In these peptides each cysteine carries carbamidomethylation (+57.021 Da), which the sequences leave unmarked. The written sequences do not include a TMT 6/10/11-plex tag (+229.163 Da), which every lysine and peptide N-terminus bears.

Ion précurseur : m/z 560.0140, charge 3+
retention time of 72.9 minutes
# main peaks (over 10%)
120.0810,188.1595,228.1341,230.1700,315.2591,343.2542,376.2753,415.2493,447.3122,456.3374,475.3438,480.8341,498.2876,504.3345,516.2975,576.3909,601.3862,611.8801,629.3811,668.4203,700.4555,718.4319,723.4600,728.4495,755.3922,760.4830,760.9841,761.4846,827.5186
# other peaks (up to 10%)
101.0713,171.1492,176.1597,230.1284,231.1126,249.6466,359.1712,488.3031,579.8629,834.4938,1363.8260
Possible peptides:
1. GQTLVVQFTVK	secure, 99%
Modified residues: only the fixed ones
Molecular formula: C72[13C]8H134N16[15N]2O20
Matched intensity: 69%
Cleavages seen: 9 of 10
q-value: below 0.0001
From protein: Calreticulin (Calr, P14211)
Location: 88-98
Organism: Mus musculus
Residues whose order the peaks leave open: G1-Q2
Peaks accounted for: 230.1700 = cleaved tag, 629.3811 = b4, 376.2753 = y1, 728.4495 = b5, 516.2975 = b3, 576.3909 = y3, 120.0810 = F immonium, 723.4600 = y4, 475.3438 = y2, 601.3862 = a4, 827.5186 = b6, 228.1341 = int VQ, 498.2876 = b3-H2O, 700.4555 = a5, 415.2493 = b2, 101.0713 = Q immonium, 488.3031 = a3, 834.4938 = y5-NH3

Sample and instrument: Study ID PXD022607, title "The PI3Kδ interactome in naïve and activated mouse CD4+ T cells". Species sampled: Mus musculus. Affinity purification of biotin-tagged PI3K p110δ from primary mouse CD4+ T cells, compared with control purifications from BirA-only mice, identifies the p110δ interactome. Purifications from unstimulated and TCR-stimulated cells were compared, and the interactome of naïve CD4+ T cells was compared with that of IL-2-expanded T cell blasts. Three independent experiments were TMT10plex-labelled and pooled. Experimental condition: material: CD4+ T cell blasts; extract: streptavidin affinity purification; mixed: p110δ-AviTag vs control pull-down, unstimulated vs TCR-stimulated. The protein sample was treated with trypsin for digestion. Fragmentation by HCD; spectra measured on Q Exactive Plus.